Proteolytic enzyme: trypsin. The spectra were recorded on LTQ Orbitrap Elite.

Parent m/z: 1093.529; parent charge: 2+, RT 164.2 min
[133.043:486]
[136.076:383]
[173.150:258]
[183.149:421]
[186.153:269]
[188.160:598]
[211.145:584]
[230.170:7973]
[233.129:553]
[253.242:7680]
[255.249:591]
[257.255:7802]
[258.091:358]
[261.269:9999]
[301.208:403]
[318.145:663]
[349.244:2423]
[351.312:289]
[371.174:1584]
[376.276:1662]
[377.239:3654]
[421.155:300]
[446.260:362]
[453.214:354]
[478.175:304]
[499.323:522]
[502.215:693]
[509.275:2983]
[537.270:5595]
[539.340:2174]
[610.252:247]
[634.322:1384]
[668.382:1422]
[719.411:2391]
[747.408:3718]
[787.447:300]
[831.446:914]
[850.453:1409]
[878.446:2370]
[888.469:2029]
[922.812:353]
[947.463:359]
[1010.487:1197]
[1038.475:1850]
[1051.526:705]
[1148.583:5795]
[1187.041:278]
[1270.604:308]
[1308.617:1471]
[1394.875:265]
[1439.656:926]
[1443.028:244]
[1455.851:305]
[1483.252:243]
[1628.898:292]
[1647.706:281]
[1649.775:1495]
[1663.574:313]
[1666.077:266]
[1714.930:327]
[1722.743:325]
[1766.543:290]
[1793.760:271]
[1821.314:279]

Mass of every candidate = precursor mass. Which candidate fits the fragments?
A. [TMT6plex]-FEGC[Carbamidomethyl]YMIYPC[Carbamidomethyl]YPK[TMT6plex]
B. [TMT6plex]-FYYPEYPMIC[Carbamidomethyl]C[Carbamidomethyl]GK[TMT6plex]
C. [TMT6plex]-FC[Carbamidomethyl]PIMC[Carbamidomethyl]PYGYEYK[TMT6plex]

[TMT6plex]-FC[Carbamidomethyl]PIMC[Carbamidomethyl]PYGYEYK[TMT6plex], choice C.

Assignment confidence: 99%
Peak identities: 133.043 [imm(C(cam))], 136.076 [imm(Y)], 183.149 [PI-CO internal], 211.145 [PI internal], 230.170 [intact tag], 258.091 [C[Carbamidomethyl]P internal], 318.145 [PYG internal], 349.244 [a1], 371.174 [C[Carbamidomethyl]PI internal], 376.276 [y1], 377.239 [b1], 421.155 [C[Carbamidomethyl]PY internal], 478.175 [C[Carbamidomethyl]PYG internal], 502.215 [C[Carbamidomethyl]PIM internal], 509.275 [a2], 537.270 [b2], 539.340 [y2], 610.252 [PYGYE internal], 634.322 [b3], 668.382 [y3], 719.411 [a4], 747.408 [b4], 831.446 [y4], 850.453 [a5], 878.446 [b5], 888.469 [y5], 1010.487 [a6], 1038.475 [b6], 1051.526 [y6], 1148.583 [y7], 1308.617 [y8], 1439.656 [y9]